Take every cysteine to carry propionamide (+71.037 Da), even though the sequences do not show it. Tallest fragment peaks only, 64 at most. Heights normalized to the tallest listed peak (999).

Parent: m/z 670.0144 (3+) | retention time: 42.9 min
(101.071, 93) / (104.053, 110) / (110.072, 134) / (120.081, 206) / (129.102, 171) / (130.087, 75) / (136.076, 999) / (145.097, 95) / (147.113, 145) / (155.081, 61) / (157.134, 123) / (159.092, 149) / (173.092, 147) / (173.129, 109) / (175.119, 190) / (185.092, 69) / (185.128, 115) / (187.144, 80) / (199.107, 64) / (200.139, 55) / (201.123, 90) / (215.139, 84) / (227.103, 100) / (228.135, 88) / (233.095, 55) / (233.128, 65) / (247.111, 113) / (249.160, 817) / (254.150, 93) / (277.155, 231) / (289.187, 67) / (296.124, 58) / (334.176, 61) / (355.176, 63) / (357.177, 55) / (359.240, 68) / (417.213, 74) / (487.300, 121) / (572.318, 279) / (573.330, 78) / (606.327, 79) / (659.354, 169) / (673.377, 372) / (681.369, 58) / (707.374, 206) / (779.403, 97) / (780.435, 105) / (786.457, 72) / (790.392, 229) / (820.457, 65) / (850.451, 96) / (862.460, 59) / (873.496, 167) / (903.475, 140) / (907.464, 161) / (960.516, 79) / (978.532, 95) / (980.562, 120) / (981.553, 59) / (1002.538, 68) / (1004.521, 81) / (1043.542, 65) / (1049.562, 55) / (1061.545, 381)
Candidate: TALNVNGSMAAGTITSQLMK
Match confidence: 0.90
Formula: C83H146N24O29S2
Calculated mass: 2007.0129 Da
Matched intensity: 17%
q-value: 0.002
Order not fixed by the main ion series: T1-A2, L3-A10, G12-T13, S16-M19
Peak annotations:
ion	m/z
y1 +K	147.113
y5	606.327
y6 +T	707.374
y7 +I	820.457
y9 +GT	978.532
y10 +A	1049.562
b2 +TA	173.092
y1-H2O	129.102
y1-NH3	130.087
y9-H2O	960.516
b2-H2O	155.081
a2	145.097
Imm-Q	101.071
Imm-M	104.053
Probable co-eluting peptide: ITVHAGEAAGPESIWQAIR [z=3] - y1 175.119, b2 215.139, y3 359.240, y4 487.300, y5 673.377, b8 779.403, y6 786.457, y7 873.496, b10 907.464, y8 1002.538, b11 1004.521

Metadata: The peptides come from proteins digested with trypsin. The peptides were measured on Q Exactive.